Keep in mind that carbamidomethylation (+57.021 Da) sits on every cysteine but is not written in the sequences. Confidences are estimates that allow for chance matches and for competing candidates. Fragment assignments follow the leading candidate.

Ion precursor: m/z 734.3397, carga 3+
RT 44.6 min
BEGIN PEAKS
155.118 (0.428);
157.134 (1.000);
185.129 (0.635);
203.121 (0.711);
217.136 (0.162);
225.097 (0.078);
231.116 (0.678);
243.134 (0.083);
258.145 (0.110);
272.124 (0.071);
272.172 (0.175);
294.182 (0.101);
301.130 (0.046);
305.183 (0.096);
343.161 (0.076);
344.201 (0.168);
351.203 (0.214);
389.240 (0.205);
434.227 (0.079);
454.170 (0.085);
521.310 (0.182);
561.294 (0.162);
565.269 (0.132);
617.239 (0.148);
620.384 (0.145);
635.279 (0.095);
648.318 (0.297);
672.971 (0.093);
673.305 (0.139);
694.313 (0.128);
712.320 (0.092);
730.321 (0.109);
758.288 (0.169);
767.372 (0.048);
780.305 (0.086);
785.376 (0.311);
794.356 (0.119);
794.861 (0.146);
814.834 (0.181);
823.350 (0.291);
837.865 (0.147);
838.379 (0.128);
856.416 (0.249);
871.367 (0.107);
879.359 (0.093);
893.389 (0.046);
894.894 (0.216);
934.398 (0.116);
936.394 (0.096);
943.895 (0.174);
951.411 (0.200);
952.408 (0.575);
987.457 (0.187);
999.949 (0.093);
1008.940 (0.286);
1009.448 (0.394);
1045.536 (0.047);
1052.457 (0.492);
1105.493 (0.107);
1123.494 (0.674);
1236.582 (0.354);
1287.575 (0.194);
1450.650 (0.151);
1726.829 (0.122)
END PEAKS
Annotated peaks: 389.24 y3, 561.29 y5, 648.32 y6, 785.38 y7, 856.42 y8, 987.46 y9, 1287.58 y11, 1450.65 y12, 794.36 y13^2, 837.87 y14^2, 894.89 y15^2, 952.41 y16^2, 1008.94 y17^2, 672.97 y17^3, 185.13 b2, 673.31 b11^2, 258.15 y2-H2O, 767.37 y7-H2O, 635.28 y11-H2O^2, 943.90 y16-NH3^2, 999.95 y17-H2O^2, 157.13 a2, 343.16 int LN(+0.98)N, 454.17 int N(+0.98)NSH, 794.86 y13^2 M+1, 1009.45 y17^2 M+1
Match: ALLN(+0.98)NSHYYHMAHSGDLEK - 95%; else ALLNN(+0.98)SHYYHMAHSGDLEK - 5%
These differ only in where the modification sits.
Monoisotopic mass: 2200.0008 Da | Intensity explained: 46% | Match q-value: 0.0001 | Species: Drosophila melanogaster | Measured neutral mass: 2199.997 Da

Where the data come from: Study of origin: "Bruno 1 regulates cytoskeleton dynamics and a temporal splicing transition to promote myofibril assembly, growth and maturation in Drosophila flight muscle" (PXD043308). Species of origin: Drosophila melanogaster. Recorded for this sample: material: flight muscle. Proteolytic enzyme: trypsin. Fragmentation was carried out by HCD, with Q Exactive HF as the instrument.